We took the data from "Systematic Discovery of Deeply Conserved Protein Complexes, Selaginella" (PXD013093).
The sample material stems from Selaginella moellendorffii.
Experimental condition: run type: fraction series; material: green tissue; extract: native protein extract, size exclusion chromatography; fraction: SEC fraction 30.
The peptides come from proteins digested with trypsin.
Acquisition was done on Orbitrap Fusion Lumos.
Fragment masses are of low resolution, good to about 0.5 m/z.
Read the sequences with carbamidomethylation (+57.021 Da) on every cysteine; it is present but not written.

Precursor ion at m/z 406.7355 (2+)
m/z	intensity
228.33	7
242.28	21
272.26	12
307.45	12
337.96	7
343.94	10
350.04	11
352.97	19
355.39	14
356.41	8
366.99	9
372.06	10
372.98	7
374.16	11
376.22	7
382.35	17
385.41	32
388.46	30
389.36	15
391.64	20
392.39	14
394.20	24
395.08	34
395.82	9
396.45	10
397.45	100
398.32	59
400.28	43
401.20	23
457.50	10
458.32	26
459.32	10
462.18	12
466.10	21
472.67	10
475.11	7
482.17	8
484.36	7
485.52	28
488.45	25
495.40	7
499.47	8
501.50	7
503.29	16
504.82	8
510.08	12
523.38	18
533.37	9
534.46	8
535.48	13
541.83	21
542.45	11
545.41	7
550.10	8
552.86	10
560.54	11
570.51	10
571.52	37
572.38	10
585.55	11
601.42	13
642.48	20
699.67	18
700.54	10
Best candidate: LGAGELPR
How sure: favoured, 70%
Alternative assignments: LQIPADR (outside chance, 20%)
More than one sequence is compatible with the scan.
Assigned peaks, assuming the first:
242.28  b3+
272.26  y2+
385.41  y3+
523.38  b6-H2O+
571.52  y5+
572.38  y5+ M+1
642.48  y6+